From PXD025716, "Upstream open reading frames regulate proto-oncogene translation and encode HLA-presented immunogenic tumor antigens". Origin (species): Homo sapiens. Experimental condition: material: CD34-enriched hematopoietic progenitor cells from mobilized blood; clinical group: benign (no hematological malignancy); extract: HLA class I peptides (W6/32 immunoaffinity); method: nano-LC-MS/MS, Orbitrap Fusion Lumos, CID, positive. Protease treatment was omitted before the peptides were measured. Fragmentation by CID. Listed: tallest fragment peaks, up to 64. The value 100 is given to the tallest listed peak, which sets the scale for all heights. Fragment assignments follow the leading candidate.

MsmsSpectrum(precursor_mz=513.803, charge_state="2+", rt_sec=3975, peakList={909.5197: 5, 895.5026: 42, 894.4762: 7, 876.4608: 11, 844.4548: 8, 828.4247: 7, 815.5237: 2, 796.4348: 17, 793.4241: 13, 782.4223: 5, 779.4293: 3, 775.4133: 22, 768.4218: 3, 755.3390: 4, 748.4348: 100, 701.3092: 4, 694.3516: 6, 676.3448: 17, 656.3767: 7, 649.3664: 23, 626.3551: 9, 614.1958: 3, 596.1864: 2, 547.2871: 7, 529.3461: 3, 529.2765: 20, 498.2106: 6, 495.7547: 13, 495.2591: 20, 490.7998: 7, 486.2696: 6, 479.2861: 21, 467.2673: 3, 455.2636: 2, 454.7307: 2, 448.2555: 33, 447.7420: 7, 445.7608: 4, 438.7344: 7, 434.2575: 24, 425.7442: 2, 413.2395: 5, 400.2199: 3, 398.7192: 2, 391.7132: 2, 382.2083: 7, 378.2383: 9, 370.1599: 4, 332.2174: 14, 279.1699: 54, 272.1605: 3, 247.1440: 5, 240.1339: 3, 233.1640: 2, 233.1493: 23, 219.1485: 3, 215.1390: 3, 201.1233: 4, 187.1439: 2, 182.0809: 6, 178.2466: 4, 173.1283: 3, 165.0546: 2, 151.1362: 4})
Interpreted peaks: 378.2383 = y3, 215.1390 = b2, 649.3664 = b6, 796.4348 = b7, 398.7192 = b7++, 895.5026 = b8, 448.2555 = b8++, 187.1439 = a2
Top candidate: TLIHPSFVL
Assignment confidence: 0.80
Also possible: ILHDAVVFL (confidence 0.10)
Neutral mass: 1025.591 Da
Probable second peptide in the scan: EKAAFFVTL [z=2] - 233.1493 = y2, 332.2174 = y3, 400.2199 = b4, 479.2861 = y4, 547.2871 = b5, 626.3551 = y5, 694.3516 = b6, 793.4241 = b7, 894.4762 = b8